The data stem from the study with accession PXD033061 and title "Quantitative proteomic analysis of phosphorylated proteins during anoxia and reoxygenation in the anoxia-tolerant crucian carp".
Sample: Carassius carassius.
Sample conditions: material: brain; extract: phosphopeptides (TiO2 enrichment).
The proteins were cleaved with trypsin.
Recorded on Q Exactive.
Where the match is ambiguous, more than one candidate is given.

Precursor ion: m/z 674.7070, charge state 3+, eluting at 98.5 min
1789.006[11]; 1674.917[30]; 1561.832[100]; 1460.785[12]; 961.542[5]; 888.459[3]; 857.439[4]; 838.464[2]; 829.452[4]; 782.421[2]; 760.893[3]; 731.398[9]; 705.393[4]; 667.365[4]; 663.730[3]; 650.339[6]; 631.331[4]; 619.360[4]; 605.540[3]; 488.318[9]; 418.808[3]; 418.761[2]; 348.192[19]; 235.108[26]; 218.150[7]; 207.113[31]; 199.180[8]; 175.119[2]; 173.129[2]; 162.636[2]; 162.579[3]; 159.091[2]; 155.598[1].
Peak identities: y_2 +AK = 218.150, y_7 = 705.393, y_10 +GKA = 961.542, y_16 = 1460.785, y_17 +T = 1561.832, y_18 +I = 1674.917, b_2 +SF = 235.108, b_3 +L = 348.192, y_18-NH3^2 = 829.452, a_2 = 207.113
Peptide matches: {"SFLITGANSGIGKATAMAIAK": 0.90}
Modifications: none
Explained intensity: 72%
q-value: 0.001
Neutral mass: 2021.099 Da